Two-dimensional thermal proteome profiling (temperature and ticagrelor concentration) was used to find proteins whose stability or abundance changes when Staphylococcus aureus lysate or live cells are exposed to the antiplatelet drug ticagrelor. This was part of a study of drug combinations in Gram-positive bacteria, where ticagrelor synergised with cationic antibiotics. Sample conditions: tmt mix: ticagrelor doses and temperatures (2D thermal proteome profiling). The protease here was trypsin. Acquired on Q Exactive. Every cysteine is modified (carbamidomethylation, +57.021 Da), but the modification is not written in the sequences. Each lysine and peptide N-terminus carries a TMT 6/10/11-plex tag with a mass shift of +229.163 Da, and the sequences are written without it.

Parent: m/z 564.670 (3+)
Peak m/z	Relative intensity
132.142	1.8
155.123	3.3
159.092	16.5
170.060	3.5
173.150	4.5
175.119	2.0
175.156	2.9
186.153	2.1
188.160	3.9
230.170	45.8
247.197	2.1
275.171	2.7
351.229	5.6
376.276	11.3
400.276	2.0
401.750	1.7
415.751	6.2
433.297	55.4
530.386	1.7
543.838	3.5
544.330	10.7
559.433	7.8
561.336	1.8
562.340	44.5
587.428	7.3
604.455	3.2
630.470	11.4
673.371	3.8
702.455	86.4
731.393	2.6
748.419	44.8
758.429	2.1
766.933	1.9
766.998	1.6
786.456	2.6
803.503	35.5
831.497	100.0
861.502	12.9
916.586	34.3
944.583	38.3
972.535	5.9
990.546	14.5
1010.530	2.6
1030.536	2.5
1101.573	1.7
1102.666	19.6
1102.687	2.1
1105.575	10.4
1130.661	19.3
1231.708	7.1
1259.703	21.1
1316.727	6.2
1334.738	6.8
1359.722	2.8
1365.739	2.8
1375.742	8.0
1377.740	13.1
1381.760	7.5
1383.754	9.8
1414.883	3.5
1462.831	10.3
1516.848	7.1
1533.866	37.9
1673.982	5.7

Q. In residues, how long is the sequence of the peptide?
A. It has 8 residues.

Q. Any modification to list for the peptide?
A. No, none to report.

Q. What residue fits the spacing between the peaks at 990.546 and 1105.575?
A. Subtraction gives 115.029, which matches the residue mass of aspartate (D) (115.027).

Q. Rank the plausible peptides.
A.
  KDEIWEGK (0.99)

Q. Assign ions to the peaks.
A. 376.276: y(1); 433.297: y(2); 562.340: y(3); 748.419: y(4); 861.502: y(5); 990.546: y(6); 1105.575: y(7); 587.428: b(1); 702.455: b(2); 831.497: b(3); 944.583: b(4); 1130.661: b(5); 1259.703: b(6); 1316.727: b(7); 544.330: y(3)-H2O; 731.393: y(4)-NH3; 972.535: y(6)-H2O; 559.433: a(1); 803.503: a(3); 916.586: a(4); 1102.666: a(5); 1231.708: a(6); 159.092: Imm-W; 230.170: intact tag